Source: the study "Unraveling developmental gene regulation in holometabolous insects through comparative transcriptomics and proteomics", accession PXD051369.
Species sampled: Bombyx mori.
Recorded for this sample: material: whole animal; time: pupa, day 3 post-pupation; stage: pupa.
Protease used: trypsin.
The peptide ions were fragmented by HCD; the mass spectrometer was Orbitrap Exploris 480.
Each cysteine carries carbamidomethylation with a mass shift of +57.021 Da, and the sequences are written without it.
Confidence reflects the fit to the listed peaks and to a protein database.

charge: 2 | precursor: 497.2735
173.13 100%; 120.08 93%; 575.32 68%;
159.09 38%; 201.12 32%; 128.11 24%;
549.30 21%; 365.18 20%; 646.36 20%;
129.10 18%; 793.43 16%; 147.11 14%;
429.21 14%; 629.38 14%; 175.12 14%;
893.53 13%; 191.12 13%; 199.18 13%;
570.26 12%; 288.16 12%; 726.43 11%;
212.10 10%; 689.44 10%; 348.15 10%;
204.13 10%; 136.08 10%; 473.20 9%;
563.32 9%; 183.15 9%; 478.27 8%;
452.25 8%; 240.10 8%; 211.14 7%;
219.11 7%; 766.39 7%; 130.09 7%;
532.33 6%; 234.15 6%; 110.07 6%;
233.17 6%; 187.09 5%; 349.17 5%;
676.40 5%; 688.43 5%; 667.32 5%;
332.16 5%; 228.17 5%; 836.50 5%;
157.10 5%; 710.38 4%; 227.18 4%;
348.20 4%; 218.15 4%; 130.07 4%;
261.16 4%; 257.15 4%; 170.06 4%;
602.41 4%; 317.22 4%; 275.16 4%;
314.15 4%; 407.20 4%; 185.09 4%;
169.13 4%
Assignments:
ion	m/z
y1	147.11
y2	261.16
y7	793.43
b2	201.12
b3	348.20
b6	646.36
y1-H2O	129.10
y1-NH3	130.09
a2	173.13
immonium F	120.08
What it could be:
#1 SLFNALSNK | very strong
PTMs: none | Molecular formula: C44H72N12O14 | Theoretical neutral mass: 992.5291 Da | Bonds covered: 5 of 8 | Observed mass: 992.532 Da
Likely co-fragmented peptide: DPYPPPPPPPFLR, 3+, precursor 497.27. Ions: y1 175.12, b4 473.20, y4 532.33, b5 570.26, y5 629.38, b6 667.32, y6 726.43